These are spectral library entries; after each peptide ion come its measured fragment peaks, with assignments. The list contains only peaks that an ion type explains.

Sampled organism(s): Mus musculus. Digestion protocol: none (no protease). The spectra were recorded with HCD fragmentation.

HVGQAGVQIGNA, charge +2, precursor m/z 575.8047
101.0715	211	imm Q
110.0717	292	imm H
187.0715	236	y2-NH3
204.0980	265	y2
209.1399	116	a2
237.1346	162	b2
244.0929	222	y3-NH3
261.1193	143	y3
275.6404	129	b6++
285.1559	137	VGQ internal
325.1746	308	b7++
374.2033	127	y4
389.2041	145	b8++
493.2520	122	b5
550.2736	404	b6
621.3476	111	a7
649.3420	533	b7
777.4003	999	b8
890.4844	205	b9
947.5059	177	b10
Estimated probability: 99%

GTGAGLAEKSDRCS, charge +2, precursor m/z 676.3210
131.0820	113	a2
141.0662	142	b2-H2O
159.0769	161	b2
198.0879	354	b3-H2O
216.0985	173	b3
259.1408	205	a4
287.1354	120	b4
326.1467	180	b5-H2O
365.1610	271	y3
371.1937	113	GLAE internal
439.2310	331	b6-H2O
448.2017	123	y8++
504.7438	142	y9++
510.2686	155	b7-H2O
533.2547	315	y10++
567.2205	411	y5
568.7732	195	y11++
572.2925	119	b12++
597.2841	587	y12++
623.7964	109	b13++
647.8081	134	y13++
667.3135	593	precursor-H2O++
695.3157	453	y6
824.3586	462	y7
895.3960	999	y8
1008.4812	149	y9
1065.5018	409	y10
Estimated probability: 99%